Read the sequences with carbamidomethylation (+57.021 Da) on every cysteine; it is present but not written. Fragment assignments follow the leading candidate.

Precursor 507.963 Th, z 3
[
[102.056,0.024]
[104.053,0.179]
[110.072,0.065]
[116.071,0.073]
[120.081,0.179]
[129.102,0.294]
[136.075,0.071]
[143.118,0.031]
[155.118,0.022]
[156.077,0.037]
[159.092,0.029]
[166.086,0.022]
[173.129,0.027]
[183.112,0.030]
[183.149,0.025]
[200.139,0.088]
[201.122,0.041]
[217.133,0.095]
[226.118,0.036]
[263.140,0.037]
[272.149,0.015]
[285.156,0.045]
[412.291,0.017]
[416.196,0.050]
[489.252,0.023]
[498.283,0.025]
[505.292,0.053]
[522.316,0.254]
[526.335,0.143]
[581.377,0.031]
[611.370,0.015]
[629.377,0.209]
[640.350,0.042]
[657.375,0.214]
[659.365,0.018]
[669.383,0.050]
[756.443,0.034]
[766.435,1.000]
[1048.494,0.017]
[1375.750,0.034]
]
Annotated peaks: 156.077 -> y1 +H, 522.316 -> y4 +PRL, 669.383 -> y5 +F, 766.435 -> y6 +P, 412.291 -> b4, 526.335 -> b5 +N, 657.375 -> b6 +M, 756.443 -> b7 +V, 505.292 -> y4-17, 640.350 -> b6-17, 629.377 -> a6, 285.156 -> internal AVN, 416.196 -> internal AVNM, 498.283 -> internal PFPR, 611.370 -> internal PFPRL, 104.053 -> immonium M, 110.072 -> immonium H, 120.081 -> immonium F
Plausible peptides:
1. KLAVNMVPFPRLH	good, 95%
Theoretical neutral mass: 1520.8650 Da
Precursor neutral mass: 1520.867 Da

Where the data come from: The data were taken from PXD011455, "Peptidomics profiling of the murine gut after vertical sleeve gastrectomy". Sampled organism(s): Mus musculus. The sample: extract: 80% acetonitrile supernatant, HLB solid phase extraction, reduced and alkylated peptides. There was no protease digestion in this experiment. Analysis was carried out on Q Exactive.